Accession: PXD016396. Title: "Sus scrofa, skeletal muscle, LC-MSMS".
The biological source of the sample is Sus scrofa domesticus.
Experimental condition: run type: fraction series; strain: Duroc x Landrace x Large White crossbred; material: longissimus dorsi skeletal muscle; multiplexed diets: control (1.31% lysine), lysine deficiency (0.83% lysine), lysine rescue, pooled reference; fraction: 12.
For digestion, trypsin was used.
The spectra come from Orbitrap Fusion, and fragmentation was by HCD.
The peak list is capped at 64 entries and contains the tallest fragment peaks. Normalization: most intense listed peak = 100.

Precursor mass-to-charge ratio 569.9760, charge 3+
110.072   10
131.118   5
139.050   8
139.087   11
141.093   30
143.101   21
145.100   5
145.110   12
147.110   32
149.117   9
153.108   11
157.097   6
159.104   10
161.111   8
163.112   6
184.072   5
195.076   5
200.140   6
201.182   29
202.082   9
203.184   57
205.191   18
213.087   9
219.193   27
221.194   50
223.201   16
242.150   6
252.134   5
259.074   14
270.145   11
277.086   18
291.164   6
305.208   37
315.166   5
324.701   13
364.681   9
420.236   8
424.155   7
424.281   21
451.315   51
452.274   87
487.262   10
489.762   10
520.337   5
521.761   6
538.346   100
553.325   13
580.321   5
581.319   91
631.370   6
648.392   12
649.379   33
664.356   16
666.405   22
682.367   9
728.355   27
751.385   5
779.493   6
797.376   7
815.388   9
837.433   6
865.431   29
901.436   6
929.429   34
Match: [iTRAQ8plex]-FEM[Oxidation]SNLQSK[iTRAQ8plex], 99%
Mods: an iTRAQ 8-plex tag on the N-terminus, oxidation on M3 and an iTRAQ 8-plex tag on K9
Precursor mass error: -3.6 ppm
Explained intensity: 54%
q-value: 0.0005
Specificity: one end was not made by the enzyme
Residues whose order the peaks leave open: none
Peak identities: 451.315 [y(1)]; 538.346 [y(2)]; 666.405 [y(3)]; 779.493 [y(4)]; 452.274 [b(1)]; 581.319 [b(2)]; 728.355 [b(3)]; 815.388 [b(4)]; 929.429 [b(5)]; 520.337 [y(2)-H2O]; 648.392 [y(3)-H2O]; 649.379 [y(3)-NH3]; 324.701 [y(3)-H2O(2+)]; 664.356 [b(3)-CH4SO]; 751.385 [b(4)-CH4SO]; 797.376 [b(4)-H2O]; 865.431 [b(5)-CH4SO]; 424.281 [a(1)]; 553.325 [a(2)]; 901.436 [a(5)]; 184.072 [internal SN-H2O]; 202.082 [internal SN]; 242.150 [internal LQ]; 259.074 [internal EM[Oxidation]-H2O]; 277.086 [internal EM[Oxidation]]; 315.166 [internal SNL]